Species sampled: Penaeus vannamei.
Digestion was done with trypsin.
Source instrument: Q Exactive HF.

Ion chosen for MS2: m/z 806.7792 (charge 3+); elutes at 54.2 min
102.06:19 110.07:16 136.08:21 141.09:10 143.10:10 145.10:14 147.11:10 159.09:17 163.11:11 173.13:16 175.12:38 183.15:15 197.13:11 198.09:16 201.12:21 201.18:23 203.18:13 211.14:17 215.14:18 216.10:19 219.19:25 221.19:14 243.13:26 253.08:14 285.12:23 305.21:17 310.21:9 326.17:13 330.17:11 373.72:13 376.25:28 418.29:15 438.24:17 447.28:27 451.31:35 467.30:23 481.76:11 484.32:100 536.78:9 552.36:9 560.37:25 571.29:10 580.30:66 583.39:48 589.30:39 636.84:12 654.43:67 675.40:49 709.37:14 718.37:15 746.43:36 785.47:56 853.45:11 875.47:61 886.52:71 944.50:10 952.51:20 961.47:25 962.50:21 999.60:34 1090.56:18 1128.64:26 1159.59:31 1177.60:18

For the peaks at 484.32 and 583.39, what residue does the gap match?
The separation is 99.07, consistent with valine (V) at residue mass 99.07.

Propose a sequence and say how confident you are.
[+304.2054]-AALDAESQSLELTMAVPIVR - very high

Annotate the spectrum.
102.06 [imm E] | 173.13 [int SL-CO] | 175.12 [y1] | 183.15 [int PI-CO] | 197.13 [int VP] | 198.09 [int SQ-H2O] | 201.12 [int SL] | 211.14 [int PI] | 215.14 [int LT] | 216.10 [int SQ] | 243.13 [int LE] | 310.21 [int VPI] | 330.17 [int SLE] | 376.25 [b1] | 447.28 [b2] | 467.30 [y4-NH3] | 484.32 [y4] | 560.37 [b3] | 583.39 [y5] | 654.43 [y6] | 675.40 [b4] | 746.43 [b5] | 785.47 [y7] | 875.47 [b6] | 886.52 [y8] | 944.50 [b7-H2O] | 962.50 [b7] | 999.60 [y9] | 1090.56 [b8] | 1128.64 [y10] | 1159.59 [b9-H2O] | 1177.60 [b9]